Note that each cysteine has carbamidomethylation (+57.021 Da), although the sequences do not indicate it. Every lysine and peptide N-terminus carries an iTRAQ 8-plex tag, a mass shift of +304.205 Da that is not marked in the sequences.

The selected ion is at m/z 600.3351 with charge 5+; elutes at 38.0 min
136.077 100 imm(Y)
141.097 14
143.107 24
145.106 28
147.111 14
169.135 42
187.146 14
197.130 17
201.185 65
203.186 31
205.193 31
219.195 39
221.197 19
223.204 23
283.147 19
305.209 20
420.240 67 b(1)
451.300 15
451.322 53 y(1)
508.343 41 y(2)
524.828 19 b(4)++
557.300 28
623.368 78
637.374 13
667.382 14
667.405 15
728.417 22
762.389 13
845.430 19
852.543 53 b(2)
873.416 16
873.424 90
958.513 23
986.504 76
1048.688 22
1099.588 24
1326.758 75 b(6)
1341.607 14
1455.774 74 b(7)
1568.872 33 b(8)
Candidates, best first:
#1 DKPVYDELFYTLSPVNGK [0.90]
Monoisotopic mass: 2996.6627 Da
Precursor error: -7.9 ppm
Cleavages seen: 8 of 17
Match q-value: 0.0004
Observed mass: 2996.639 Da

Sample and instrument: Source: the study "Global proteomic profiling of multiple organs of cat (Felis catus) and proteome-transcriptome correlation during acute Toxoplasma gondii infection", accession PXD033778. Sample from Felis catus. Sample details: time: 7 days post-infection. Proteins were subjected to digestion with trypsin. Instrument | TripleTOF 5600.